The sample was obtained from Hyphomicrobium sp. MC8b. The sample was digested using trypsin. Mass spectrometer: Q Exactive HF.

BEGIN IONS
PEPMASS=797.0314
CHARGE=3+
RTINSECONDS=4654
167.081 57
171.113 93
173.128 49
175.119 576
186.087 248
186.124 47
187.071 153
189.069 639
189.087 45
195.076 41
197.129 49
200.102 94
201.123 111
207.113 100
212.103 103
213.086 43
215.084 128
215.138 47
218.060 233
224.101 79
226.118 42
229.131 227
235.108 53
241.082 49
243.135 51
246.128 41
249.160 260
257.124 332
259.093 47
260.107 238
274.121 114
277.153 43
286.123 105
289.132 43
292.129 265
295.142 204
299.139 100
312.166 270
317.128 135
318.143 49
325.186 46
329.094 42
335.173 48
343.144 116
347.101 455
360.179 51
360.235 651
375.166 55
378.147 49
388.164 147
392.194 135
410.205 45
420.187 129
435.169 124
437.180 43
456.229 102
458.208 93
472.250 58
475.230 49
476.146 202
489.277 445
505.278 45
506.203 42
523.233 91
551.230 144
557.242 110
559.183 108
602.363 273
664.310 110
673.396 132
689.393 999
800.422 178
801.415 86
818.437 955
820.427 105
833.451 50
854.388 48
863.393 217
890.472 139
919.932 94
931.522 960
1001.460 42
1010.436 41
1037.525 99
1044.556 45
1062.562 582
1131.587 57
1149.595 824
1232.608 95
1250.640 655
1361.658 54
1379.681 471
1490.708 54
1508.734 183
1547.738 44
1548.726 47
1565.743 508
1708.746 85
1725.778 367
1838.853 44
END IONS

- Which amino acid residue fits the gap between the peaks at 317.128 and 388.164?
  For a gap of 71.036, the match is alanine (A), with residue mass 71.037.

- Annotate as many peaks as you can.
  - 175.119: y1 +R
- 360.235: y3 +GK
- 489.277: y4 +E
- 602.363: y5 +I
- 689.393: y6 +S
- 818.437: y7 +E
- 931.522: y8 +L
- 1062.562: y9 +M
- 1149.595: y10 +S
- 1250.640: y11 +T
- 1379.681: y12 +E
- 1508.734: y13 +E
- 1565.743: y14 +G
- 1725.778: y15 +C[Carbamidomethyl]
- 863.393: y15++
- 1838.853: y16 +I
- 919.932: y16++
- 1001.460: y17++ +Y
- 189.069: b2 +MG
- 260.107: b3 +A
- 317.128: b4 +G
- 388.164: b5 +A
- 551.230: b6 +Y
- 664.310: b7 +I
- 472.250: y4-NH3
- 800.422: y7-H2O
- 801.415: y7-NH3
- 1044.556: y9-H2O
- 1131.587: y10-H2O
- 1490.708: y13-H2O
- 1547.738: y14-H2O
- 1548.726: y14-NH3
- 1708.746: y15-NH3
- 854.388: y15-H2O++
- 289.132: a4
- 523.233: a6
- 173.128: internal SI-CO
- 186.087: internal GAG
- 186.124: internal GK
- 187.071: internal GE
- 189.087: internal TS
- 200.102: internal AGA
- 201.123: internal SI
- 207.113: internal AY-CO
- 215.138: internal LE-CO
- 218.060: internal C[Carbamidomethyl]G
- 235.108: internal AY
- 241.082: internal EE-H2O
- 243.135: internal LE
- 246.128: internal IC[Carbamidomethyl]-CO
- 249.160: internal YI-CO
- 257.124: internal GAGA
- 259.093: internal EE
- 274.121: internal IC[Carbamidomethyl]
- 277.153: internal YI
- 292.129: internal GAY
- 329.094: internal C[Carbamidomethyl]GE-H2O
- 347.101: internal C[Carbamidomethyl]GE
- 476.146: internal C[Carbamidomethyl]GEE

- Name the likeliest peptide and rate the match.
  {"MGAGAYIC[Carbamidomethyl]GEETSMLESIEGKR": "almost certain"}

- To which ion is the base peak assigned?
  The ion y6 gives the peak at m/z 689.393; it corresponds to the last 6 residues (SIEGKR), charge 1+.